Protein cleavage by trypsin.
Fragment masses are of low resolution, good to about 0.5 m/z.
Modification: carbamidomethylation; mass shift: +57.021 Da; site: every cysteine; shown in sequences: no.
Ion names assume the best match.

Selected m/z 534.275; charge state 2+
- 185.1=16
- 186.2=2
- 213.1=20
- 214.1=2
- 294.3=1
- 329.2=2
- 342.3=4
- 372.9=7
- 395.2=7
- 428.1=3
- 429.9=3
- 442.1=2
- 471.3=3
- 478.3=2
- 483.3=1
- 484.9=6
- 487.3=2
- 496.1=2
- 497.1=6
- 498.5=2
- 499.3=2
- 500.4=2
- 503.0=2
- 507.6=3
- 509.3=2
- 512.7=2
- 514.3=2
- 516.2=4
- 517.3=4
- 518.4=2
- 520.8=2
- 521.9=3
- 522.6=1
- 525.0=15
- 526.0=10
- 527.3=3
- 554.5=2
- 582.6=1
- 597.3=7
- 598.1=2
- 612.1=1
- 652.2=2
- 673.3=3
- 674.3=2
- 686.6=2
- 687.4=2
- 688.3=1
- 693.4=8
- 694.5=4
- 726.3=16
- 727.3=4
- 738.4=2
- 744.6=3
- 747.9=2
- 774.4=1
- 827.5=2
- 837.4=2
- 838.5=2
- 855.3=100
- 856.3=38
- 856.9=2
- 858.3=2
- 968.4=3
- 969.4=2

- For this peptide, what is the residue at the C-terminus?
  Lysine, written K.

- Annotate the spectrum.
  185.1 → a2
213.1 → b2
342.3 → b3
395.2 → y3
471.3 → b4
525.0 → parent-H2O^2
597.3 → y5
598.1 → y5 M+1
673.3 → b6
674.3 → b6 M+1
726.3 → y6
727.3 → y6 M+1
837.4 → y7-H2O
855.3 → y7
856.3 → y7 M+1
968.4 → y8
969.4 → y8 M+1

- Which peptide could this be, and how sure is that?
  VIEEAMTFK
Certainty: 99%
Lower-ranked matches: none

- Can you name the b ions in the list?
  b2, b3, b4 and b6.

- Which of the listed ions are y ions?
  y3, y5, y6, y7 and y8.

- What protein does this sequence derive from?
  Adenylyl cyclase-associated protein (CGI_10022483, K1QI97), residues 227 to 235 (other genes whose proteins hold it: 3).